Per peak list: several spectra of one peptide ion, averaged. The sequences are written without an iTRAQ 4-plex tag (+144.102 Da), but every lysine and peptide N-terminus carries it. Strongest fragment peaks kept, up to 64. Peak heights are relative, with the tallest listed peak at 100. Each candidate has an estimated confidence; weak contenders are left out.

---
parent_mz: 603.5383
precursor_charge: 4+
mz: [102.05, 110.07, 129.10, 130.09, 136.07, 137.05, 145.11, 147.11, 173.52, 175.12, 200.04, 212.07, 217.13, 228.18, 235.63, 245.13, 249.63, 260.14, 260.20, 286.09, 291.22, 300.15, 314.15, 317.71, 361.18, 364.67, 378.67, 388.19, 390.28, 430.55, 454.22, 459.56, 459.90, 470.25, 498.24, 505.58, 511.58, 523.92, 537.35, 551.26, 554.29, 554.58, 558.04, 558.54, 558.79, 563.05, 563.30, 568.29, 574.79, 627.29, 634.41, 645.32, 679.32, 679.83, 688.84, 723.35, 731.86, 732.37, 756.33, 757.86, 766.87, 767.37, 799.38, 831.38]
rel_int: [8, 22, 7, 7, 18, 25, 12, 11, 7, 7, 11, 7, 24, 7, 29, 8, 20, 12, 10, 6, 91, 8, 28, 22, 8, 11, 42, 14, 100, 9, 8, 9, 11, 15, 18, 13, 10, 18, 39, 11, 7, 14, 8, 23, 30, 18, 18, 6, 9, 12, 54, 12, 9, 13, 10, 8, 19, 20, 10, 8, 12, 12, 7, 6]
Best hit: DTHEEFNKS[Phospho]SSM[Oxidation]PFVK, 0.40; else DTHEEFNKSS[Phospho]SM[Oxidation]PFVK, 0.40; else DTHEEFNKSSS[Phospho]M[Oxidation]PFVK, 0.20
Marked peaks (first sequence):
ion	m/z
immonium E	102.05
immonium H	110.07
intact tag	145.11
PF-CO internal	217.13
PF internal	245.13
b3++	249.63
b1+	260.14
y1+	291.22
b4++	314.15
y4++	317.71
b2+	361.18
b5++	378.67
y2+	390.28
b8+++	430.55
a3+	470.25
b3+	498.24
y3+	537.35
b4+	627.29
y4+	634.41
b8++	645.32
b9-H3PO4++	679.83
b10-H3PO4++	723.35
b5+	756.33
b11-H3PO4++	766.87
b11-H3PO4++ iso1	767.37

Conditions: Sample source (organism): Plasmodium falciparum. Fragmentation mode: HCD.